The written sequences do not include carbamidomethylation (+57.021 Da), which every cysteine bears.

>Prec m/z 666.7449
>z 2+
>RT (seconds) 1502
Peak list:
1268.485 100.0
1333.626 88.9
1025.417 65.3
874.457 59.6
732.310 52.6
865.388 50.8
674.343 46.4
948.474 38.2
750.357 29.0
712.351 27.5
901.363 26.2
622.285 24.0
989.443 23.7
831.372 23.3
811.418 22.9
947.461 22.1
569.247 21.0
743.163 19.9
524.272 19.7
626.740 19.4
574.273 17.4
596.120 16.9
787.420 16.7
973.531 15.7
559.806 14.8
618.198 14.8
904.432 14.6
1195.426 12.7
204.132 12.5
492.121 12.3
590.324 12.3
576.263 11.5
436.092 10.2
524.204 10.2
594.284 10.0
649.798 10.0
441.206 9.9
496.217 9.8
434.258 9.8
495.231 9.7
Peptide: M(ox)CCDCCLLGK (very strong)
Modifications: oxidation on M1
Monoisotopic mass: 1331.4801 Da
Share of listed intensity explained: 18%
Bond coverage: 5 of 9
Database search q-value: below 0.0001
Source protein: Fibulin-1 (fbln1, A0A8D0D4E3)
Residues: 99-108
Measured neutral mass: 1331.475 Da
Stretches of unproven order: M1-C2, C6-L8, G9-K10
Fragment assignments: 204.132 y2 | 590.324 y5 | 750.357 y6 | 865.388 y7 | 1025.417 y8 | 743.163 b5

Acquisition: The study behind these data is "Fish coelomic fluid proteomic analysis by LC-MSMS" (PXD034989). The peptides result from digestion with trypsin. Note that the instrument was timsTOF Pro.